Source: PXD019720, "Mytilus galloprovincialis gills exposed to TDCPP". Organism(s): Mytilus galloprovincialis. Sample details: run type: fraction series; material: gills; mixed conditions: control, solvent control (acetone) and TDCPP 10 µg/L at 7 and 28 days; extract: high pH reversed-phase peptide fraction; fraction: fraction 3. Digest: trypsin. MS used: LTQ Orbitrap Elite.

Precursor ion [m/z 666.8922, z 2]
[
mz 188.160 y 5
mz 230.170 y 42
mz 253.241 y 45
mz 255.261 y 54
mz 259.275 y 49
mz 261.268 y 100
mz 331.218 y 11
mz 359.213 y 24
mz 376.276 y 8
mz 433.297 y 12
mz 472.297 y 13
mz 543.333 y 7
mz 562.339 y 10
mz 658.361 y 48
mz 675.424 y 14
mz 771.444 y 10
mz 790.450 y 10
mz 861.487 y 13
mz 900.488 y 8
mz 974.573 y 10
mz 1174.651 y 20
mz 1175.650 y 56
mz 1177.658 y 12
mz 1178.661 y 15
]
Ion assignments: 376.276 y1, 433.297 y2, 562.339 y3, 675.424 y4, 790.450 y5, 861.487 y6, 974.573 y7, 359.213 b1, 472.297 b2, 543.333 b3, 658.361 b4, 771.444 b5, 900.488 b6, 331.218 a1, 230.170 whole tag
Best match: [+229.1629]-ELADLEGK[+229.1629]
Reliability: 0.99
Calculated monoisotopic mass: 1331.7702 Da
Error: -0.3 ppm
Matched intensity: 41%
Bond coverage: 7 of 7
Organism: Mytilus galloprovincialis